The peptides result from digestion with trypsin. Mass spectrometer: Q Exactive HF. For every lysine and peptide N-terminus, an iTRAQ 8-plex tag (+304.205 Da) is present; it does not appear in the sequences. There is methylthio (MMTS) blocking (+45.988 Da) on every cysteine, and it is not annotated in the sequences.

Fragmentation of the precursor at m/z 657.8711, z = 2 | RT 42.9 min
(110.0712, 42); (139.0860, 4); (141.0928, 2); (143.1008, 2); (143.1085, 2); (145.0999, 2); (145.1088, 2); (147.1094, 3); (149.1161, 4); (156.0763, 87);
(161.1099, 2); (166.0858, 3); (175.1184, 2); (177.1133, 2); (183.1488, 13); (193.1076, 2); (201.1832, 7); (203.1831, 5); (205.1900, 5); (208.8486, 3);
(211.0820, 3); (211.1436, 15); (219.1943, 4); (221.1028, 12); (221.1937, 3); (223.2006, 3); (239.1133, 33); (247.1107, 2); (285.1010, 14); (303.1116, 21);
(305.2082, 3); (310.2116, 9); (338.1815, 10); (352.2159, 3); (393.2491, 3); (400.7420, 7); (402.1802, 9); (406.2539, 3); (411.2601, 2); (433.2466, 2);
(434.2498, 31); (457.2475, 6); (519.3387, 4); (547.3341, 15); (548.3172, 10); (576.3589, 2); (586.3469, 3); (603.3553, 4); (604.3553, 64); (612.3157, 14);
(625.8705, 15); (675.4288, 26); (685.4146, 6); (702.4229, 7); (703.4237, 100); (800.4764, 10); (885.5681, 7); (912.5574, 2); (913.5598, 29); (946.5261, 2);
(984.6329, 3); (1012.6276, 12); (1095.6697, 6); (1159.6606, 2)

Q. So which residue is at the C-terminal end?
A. Histidine [H].

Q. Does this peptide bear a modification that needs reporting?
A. Yes: oxidation on M8.

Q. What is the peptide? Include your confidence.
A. ELGVPIVM[+15.9949]H
How sure: almost certain, 99%

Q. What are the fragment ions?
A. 156.0763 = y1, 303.1116 = y2, 402.1802 = y3, 612.3157 = y5, 434.2498 = b1, 547.3341 = b2, 604.3553 = b3, 703.4237 = b4, 800.4764 = b5, 913.5598 = b6, 1012.6276 = b7, 1159.6606 = b8, 239.1133 = y2-CH4SO, 285.1010 = y2-H2O, 338.1815 = y3-CH4SO, 548.3172 = y5-CH4SO, 586.3469 = b3-H2O, 685.4146 = b4-H2O, 1095.6697 = b8-CH4SO, 406.2539 = a1, 519.3387 = a2, 576.3589 = a3, 675.4288 = a4, 885.5681 = a6, 984.6329 = a7, 625.8705 = precursor-CH4SO++, 183.1488 = internal PI-CO, 211.1436 = internal PI, 247.1107 = internal VM[+15.9949], 310.2116 = internal VPI, 457.2475 = internal PIVM[+15.9949], 110.0712 = imm. H, 305.2082 = cleaved tag

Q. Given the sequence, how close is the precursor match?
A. The error is -3.3 ppm, given a calculated m/z of 657.8733.

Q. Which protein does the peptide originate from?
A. Ribulose bisphosphate carboxylase large chain (rbcL, P11383), residues 259 to 267; number of other genes with the same peptide: 5.

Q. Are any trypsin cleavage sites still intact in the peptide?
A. None.